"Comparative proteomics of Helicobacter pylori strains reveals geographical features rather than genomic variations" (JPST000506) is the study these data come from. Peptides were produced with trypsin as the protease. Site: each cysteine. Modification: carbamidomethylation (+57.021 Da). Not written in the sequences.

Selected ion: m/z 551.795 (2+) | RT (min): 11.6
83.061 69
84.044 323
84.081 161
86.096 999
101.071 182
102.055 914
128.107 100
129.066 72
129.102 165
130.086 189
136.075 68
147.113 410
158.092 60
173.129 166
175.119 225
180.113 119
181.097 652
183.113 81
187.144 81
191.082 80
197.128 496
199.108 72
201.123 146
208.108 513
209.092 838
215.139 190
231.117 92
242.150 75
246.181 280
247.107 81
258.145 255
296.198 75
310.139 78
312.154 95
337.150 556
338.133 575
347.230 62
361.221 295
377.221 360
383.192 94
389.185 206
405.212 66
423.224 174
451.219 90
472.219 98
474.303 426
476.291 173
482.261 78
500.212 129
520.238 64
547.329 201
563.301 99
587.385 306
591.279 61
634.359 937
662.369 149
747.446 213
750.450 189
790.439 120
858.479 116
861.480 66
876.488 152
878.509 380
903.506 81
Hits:
1. EPEISAVMVK | 0.99
Monoisotopic mass: 1101.5740 Da
Peak labels:
m/z 147.113: y1
m/z 246.181: y2
m/z 377.221: y3
m/z 476.291: y4
m/z 547.329: y5
m/z 634.359: y6
m/z 747.446: y7
m/z 876.488: y8
m/z 129.102: y1-H2O
m/z 130.086: y1-NH3
m/z 858.479: y8-H2O
m/z 209.092: b2-H2O
m/z 338.133: b3-H2O
m/z 451.219: b4-H2O
m/z 102.055: a1
m/z 199.108: a2
m/z 173.129: int. IS-CO
m/z 183.113: int. IS-H2O
m/z 201.123: int. IS
m/z 231.117: int. VM
m/z 258.145: int. SAV
m/z 389.185: int. SAVM
m/z 84.044: Imm-E-H2O
m/z 84.081: Imm-K-NH3
m/z 86.096: Imm-L/I